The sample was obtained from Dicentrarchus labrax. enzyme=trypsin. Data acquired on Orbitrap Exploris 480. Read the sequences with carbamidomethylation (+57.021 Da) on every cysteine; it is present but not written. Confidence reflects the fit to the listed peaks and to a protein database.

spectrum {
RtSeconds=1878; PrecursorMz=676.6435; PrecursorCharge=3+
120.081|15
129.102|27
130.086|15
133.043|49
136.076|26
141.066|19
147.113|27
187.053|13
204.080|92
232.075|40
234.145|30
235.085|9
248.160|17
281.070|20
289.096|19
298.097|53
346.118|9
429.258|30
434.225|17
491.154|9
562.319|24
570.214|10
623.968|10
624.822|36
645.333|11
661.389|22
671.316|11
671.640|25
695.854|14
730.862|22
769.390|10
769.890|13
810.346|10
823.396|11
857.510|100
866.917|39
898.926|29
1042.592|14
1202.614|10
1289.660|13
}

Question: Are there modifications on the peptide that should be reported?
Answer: No, there is none to report.

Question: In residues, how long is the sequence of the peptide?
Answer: 19 residues.

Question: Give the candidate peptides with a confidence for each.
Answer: CAGSDFTSCGQPVVKAESK (confidence 99%)

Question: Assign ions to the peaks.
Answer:
  857.510 y8+
  204.080 a2+
  133.043 a1+
  232.075 b2+
  234.145 y2+
  429.258 y8++
  898.926 y17++
  129.102 y1-H2O+
  147.113 y1+
  562.319 y5+
  661.389 y6+
  289.096 b3+
  434.225 y4+
  130.086 y1-NH3+
  120.081 imm F
  1042.592 y10+
  695.854 y13++
  769.890 y14++ 13C
  1289.660 y12+
  645.333 y12++
  1202.614 y11+
  769.390 y14++
  346.118 internal CGQ
  491.154 b5+

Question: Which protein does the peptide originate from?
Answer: Biotinidase (A0A8C4ELY3), residues 450 to 468.

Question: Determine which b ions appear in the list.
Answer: b2, b3 and b5.